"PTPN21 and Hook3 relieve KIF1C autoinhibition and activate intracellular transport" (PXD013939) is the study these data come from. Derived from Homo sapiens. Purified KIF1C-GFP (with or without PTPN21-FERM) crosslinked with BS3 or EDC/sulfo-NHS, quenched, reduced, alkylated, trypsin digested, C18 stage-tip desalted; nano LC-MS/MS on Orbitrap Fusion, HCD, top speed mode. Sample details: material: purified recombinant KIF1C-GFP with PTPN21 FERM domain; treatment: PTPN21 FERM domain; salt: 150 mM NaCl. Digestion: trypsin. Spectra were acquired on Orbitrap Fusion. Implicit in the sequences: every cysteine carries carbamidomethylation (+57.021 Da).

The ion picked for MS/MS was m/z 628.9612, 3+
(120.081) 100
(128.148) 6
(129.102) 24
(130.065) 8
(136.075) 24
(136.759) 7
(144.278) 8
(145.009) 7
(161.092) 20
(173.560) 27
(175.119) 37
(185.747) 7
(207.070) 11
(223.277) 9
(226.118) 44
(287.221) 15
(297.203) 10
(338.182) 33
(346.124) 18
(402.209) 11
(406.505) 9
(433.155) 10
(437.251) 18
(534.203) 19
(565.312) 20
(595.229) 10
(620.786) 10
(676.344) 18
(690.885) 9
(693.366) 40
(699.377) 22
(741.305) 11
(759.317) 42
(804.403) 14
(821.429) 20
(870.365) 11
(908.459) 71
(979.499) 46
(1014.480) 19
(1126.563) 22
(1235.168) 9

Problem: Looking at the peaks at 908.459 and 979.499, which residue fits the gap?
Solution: It works out to 71.040, which fits alanine (A) (residue mass 71.037).

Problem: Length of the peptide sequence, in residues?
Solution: The peptide has 16 residues.

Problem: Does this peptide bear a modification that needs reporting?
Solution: No.

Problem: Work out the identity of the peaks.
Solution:
- y1 +R, 175.119
- y2 +Y, 338.182
- y3 +V, 437.251
- y4 +Q, 565.312
- y5 +Q, 693.366
- y6 +Q, 821.429
- y7 +S, 908.459
- y8 +A, 979.499
- y9 +F, 1126.563
- y11++ +PQ, 676.344
- b5, 534.203
- b7 +PQ, 759.317
- y6-NH3, 804.403
- b7-H2O, 741.305
- a2, 161.092
- internal PQ, 226.118
- internal TED, 346.124
- internal STED, 433.155
- imm. F, 120.081
- imm. Y, 136.075

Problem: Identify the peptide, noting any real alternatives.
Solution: TSTEDPQFASQQQVYR (99%)

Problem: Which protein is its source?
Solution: Kinesin-like protein KIF1C (KIF1C, O43896), residues 60 to 75.